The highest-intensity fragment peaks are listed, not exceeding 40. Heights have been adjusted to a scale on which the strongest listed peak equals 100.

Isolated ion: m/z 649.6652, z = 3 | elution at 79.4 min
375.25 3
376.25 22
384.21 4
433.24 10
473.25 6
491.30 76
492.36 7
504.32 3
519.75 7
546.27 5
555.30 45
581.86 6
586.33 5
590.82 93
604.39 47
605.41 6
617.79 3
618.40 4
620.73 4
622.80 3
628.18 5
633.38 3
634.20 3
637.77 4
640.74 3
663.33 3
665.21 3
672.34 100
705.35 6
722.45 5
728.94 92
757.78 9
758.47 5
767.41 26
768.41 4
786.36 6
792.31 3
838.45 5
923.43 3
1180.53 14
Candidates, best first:
1. (tmt)-TSSEASMDAAYLDK(tmt)	99%
Modifications: a TMT 6/10/11-plex tag on the N-terminus and a TMT 6/10/11-plex tag on K14
Formula: C77[13C]8H137N17[15N]2O30S
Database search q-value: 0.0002
Protein match: ORC ubiquitin ligase 1 (OBI1, Q5W0B1)
Organism: Homo sapiens
Neutral mass: 1945.974 Da
Stretches of unproven order: T1-A5
What each peak is:
y(1) 376.25
y(4)^2 384.21
y(2)-H2O 473.25
y(2) 491.30
y(2) M+1 492.36
b(8)^2 519.75
b(9)-H2O^2 546.27
b(9)^2 555.30
b(10)-H2O^2 581.86
y(3)-H2O 586.33
b(10)^2 590.82
y(3) 604.39
y(3) M+1 605.41
b(11)-H2O^2 663.33
b(11)^2 672.34
b(5) 705.35
b(12)^2 728.94
y(4) 767.41
y(4) M+1 768.41
b(13)^2 786.36
b(6) 792.31
y(5) 838.45
b(7) 923.43
b(10) 1180.53

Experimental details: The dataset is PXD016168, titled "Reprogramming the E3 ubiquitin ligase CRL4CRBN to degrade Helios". Sample source (organism): Homo sapiens. Sample conditions: run type: fraction series; strain: Jurkat; material: cells; health: T-cell acute lymphoblastic leukemia cell line; time: 4 hours; tmt channels: vehicle (DMSO) x3, ALV1 1 µM, ALV2 1 µM; fraction: 1. The protease used was trypsin. Acquired on Orbitrap Fusion Lumos with CID. Low-resolution MS/MS; allow 0.5 m/z on fragment masses.